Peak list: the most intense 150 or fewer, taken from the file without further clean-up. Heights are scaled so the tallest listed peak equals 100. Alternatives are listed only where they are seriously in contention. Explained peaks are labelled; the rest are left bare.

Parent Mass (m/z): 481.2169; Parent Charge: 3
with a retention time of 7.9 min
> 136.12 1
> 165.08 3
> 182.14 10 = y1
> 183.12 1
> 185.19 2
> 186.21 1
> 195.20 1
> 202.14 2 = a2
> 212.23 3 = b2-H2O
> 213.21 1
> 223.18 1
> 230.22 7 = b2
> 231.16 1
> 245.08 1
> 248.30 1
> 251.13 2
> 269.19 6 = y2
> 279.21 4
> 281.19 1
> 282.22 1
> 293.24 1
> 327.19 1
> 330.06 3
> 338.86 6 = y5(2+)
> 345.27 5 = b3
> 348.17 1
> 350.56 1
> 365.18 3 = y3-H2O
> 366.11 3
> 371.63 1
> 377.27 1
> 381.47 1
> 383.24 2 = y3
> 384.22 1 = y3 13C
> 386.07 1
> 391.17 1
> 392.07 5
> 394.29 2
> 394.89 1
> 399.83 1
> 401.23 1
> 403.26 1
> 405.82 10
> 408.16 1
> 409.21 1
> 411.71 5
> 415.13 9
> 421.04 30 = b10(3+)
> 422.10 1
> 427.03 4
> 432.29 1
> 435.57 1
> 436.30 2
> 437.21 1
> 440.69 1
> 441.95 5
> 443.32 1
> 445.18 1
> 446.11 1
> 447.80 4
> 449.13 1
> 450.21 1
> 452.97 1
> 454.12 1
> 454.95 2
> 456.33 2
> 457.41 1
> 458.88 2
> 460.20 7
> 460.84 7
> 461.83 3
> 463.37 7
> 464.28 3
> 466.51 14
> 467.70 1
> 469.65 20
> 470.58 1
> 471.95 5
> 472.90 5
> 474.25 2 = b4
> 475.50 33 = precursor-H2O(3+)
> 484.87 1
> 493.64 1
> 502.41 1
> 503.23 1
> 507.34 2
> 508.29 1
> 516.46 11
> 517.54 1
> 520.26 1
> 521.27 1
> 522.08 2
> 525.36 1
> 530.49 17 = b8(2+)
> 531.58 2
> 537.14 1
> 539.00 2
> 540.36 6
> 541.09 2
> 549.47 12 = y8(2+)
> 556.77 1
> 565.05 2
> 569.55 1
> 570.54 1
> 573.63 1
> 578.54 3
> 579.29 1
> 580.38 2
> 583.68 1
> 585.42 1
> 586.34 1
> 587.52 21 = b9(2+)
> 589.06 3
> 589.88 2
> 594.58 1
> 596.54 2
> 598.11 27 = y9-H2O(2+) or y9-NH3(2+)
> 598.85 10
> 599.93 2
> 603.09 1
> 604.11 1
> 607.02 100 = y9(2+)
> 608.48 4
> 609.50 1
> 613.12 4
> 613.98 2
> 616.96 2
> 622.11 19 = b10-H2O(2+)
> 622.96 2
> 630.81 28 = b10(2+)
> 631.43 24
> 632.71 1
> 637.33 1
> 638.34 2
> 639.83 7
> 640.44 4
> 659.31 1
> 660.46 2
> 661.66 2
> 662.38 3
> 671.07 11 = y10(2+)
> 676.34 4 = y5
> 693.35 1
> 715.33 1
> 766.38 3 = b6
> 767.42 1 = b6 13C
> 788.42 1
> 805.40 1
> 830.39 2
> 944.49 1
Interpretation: TKDEYERHNSY
Match confidence: 99%
PTMs: none; Chemical formula: C61H88N18O23; Calculated mass: 1440.6270 Da; Error: +1.3 ppm; Share of listed intensity explained: 53%; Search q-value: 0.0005; Precursor neutral mass: 1440.629 Da

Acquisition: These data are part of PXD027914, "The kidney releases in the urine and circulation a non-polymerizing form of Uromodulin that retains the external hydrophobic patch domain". Organism: Homo sapiens. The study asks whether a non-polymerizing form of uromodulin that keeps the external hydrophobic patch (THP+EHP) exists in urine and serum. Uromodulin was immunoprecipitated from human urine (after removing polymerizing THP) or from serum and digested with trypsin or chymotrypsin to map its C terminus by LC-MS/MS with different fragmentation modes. The sample: method: Orbitrap Fusion Lumos, chymotrypsin digest, CID. Digestion: chymotrypsin. Dissociation method: CID. Fragments were measured at unit resolution, so match them within 0.5 m/z.